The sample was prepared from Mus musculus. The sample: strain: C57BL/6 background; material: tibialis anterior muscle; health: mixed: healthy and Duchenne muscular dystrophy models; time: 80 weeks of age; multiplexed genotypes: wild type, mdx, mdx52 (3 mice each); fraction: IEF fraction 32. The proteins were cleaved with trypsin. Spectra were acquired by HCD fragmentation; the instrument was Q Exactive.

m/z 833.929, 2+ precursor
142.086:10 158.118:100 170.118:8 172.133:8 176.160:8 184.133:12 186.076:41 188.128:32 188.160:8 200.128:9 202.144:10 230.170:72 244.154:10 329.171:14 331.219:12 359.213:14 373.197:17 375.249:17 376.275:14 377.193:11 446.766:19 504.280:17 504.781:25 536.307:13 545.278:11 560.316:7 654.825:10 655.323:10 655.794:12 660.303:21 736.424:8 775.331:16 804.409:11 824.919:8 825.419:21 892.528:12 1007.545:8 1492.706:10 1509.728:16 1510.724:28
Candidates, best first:
* (+229.16)-EGEDDRTVC(+57.02)K(+229.16) 0.99
PTMs: a TMT 6/10/11-plex tag on the N-terminus, carbamidomethylation on C9 and a TMT 6/10/11-plex tag on K10
Elemental formula: C62[13C]8H117N17[15N]2O25S
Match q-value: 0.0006
Protein: Clusterin (Clu, Q06890)
Species: Mus musculus
Residues whose order the peaks leave open: G2-E3, T7-V8
Assigned peaks:
- tag ion, 230.170
- a1+, 331.219
- b1+, 359.213
- y1+, 376.275
- y5++, 446.766
- y6++, 504.280
- y2+, 536.307
- b3+, 545.278
- y9++, 654.825
- y9++ isotope, 655.323
- b4+, 660.303
- y4+, 736.424
- b5+, 775.331
- parent-H2O++, 824.919
- parent-NH3++, 825.419
- y5+, 892.528
- y6+, 1007.545